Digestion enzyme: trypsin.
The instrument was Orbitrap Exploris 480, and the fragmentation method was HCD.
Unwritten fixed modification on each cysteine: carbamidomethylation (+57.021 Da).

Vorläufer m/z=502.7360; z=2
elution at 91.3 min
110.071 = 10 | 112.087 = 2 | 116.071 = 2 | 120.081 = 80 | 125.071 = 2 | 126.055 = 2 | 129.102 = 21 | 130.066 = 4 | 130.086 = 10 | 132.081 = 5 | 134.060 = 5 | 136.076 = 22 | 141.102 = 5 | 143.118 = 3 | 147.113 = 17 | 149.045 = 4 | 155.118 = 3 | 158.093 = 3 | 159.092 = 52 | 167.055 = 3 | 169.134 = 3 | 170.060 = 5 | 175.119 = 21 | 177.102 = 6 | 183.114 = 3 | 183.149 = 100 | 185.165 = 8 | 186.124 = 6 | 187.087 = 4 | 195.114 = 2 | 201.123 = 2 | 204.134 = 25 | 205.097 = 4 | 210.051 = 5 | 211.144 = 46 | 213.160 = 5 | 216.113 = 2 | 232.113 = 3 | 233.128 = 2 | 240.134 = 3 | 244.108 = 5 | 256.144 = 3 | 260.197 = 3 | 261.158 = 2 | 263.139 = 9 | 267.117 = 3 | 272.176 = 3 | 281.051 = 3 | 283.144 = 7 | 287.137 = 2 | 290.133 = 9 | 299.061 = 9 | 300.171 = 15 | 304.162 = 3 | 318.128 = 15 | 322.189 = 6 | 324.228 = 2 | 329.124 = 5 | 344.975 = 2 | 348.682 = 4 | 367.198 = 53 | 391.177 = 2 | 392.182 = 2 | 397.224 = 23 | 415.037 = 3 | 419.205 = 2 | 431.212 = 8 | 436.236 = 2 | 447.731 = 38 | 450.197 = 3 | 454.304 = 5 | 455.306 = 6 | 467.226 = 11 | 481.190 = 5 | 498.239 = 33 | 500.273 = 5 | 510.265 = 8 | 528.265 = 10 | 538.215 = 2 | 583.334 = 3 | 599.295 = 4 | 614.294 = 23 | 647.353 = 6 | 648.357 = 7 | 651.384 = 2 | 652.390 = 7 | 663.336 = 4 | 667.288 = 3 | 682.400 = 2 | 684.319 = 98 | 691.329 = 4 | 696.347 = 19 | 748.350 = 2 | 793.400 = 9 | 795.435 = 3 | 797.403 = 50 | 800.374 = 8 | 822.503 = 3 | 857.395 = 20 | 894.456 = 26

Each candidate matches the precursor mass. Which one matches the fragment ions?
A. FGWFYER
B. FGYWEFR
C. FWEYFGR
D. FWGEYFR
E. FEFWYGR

Pick A, FGWFYER.

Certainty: 99%
Peak assignments: immonium R-NH3 = 112.087, immonium F = 120.081, immonium Y = 136.076, y1-NH3 = 158.093, immonium W = 159.092, y1 = 175.119, a2 = 177.102, b2-H2O = 187.087, b2 = 205.097, y2-NH3 = 287.137, y2 = 304.162, b3 = 391.177, y5-NH3++ = 392.182, y3-NH3 = 450.197, y3 = 467.226, y4 = 614.294, y5 = 800.374, y6 = 857.395